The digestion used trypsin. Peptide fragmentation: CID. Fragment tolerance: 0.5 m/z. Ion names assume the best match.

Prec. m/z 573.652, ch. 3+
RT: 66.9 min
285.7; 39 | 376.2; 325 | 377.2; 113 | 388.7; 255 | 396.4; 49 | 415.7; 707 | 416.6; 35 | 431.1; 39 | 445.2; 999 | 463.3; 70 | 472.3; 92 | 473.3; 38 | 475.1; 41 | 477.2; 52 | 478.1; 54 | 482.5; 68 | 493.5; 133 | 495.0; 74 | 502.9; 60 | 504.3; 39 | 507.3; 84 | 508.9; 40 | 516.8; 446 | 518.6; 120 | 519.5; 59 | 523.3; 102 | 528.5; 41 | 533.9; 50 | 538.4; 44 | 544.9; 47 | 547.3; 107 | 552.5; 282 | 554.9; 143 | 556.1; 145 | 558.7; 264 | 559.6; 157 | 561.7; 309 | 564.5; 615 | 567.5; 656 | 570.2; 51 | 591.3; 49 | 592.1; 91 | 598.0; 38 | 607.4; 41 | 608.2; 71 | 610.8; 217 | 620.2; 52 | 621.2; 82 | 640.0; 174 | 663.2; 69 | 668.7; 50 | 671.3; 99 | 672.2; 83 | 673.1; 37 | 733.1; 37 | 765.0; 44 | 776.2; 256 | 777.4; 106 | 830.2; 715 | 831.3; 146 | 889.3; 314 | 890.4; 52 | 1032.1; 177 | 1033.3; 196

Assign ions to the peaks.
376.2: y3 +SNR; 570.2: y5 +PP; 733.1: y6 +Y; 830.2: y7 +P; 415.7: y7 2+; 472.3: y8 2+ +I; 507.3: b2 +[+229.1629]-NY; 776.2: b5 +GVI; 388.7: b5 2+; 889.3: b6 +I; 445.2: b6 2+; 493.5: b7 2+ +P; 567.5: precursor-H2O 3+; 377.2: y3 M+1; 777.4: b5 M+1; 831.3: y7 M+1; 890.4: b6 M+1

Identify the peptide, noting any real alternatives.
[+229.1629]-NYGVIIPYPPSNR
Confidence: confident

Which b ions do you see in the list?
b2, b5, b6 and b7.

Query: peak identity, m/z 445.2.
m/z 445.2 is due to b6 2+, that is, the first 6 residues (NYGVII), charge 2+.